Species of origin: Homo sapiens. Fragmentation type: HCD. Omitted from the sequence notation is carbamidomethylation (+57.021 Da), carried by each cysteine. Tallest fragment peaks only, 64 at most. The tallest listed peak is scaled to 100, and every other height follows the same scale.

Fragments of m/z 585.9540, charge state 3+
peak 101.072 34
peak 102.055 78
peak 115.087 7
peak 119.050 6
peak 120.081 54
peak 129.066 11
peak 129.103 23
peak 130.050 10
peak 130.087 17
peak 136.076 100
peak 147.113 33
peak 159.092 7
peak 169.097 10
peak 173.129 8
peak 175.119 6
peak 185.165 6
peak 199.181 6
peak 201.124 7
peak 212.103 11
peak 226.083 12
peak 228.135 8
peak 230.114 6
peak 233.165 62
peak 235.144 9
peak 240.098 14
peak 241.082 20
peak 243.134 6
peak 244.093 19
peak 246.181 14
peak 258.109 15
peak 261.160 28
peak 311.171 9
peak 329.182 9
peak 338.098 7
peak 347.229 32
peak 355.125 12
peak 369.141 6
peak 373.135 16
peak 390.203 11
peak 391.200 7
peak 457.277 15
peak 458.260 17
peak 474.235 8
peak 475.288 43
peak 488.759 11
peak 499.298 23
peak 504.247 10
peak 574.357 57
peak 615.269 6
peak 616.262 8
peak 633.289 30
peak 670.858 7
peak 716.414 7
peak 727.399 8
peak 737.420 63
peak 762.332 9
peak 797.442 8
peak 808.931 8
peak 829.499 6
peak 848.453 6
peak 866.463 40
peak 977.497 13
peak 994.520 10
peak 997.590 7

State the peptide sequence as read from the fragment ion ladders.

The precursor ion (m/z 585.9540, charge 3+) has a neutral mass of 1754.840 Da.

y ions in order from the C-terminus, measured from water plus a proton (19.018):
y1 147.113: +128.095 = K
y2 246.181: +99.068 = V
y3 347.229: +101.048 = T
y4 475.288: +128.059 = Q
y5 574.357: +99.069 = V
y6 737.420: +163.063 = Y
y7 866.463: +129.043 = E
y8 994.520: +128.057 = Q
Beyond the last y ion, up to the whole peptide (MH+): 761.33 = a stretch that the mass alone does not identify

b ions in order from the N-terminus, measured from a proton (1.007):
b2 261.160: +260.153 = possibly F + L/I (order not shown)
b3 390.203: +129.043 = E
b4 504.247: +114.044 = N
b5 633.289: +129.042 = E
b6 762.332: +129.043 = E

What the steps support is <260.153>ENEEQEYVQTVK; they leave the rest open.

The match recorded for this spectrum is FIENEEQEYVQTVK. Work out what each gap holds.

260.153 = FI (calculated 260.152)
The whole peptide comes to 1754.836 Da, against 1754.840 measured.

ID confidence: very strong, 99%
Fragment ions:
y1	147.113
y2	246.181
y3	347.229
y4	475.288
y5	574.357
y6	737.420
y7	866.463
y8	994.520
b2	261.160
b3	390.203
b4	504.247
b5	633.289
b6	762.332
y1-H2O	129.103
y1-NH3	130.087
y4-H2O	457.277
y4-NH3	458.260
y7-H2O	848.453
y8-NH3	977.497
y8-H2O 2+	488.759
b5-NH3	616.262
a2	233.165
int. TV-CO	173.129
int. TV	201.124
int. QT-H2O	212.103
int. EN-H2O	226.083
int. VQ	228.135
int. QT	230.114
int. EQ-H2O	240.098
int. IE	243.134
int. EN	244.093
int. EQ	258.109
int. VQT-H2O	311.171
int. VQT	329.182
int. ENE-H2O	355.125
int. ENE	373.135
int. YVQ	391.200
immonium Q	101.072
immonium E	102.055
immonium F	120.081
immonium Y	136.076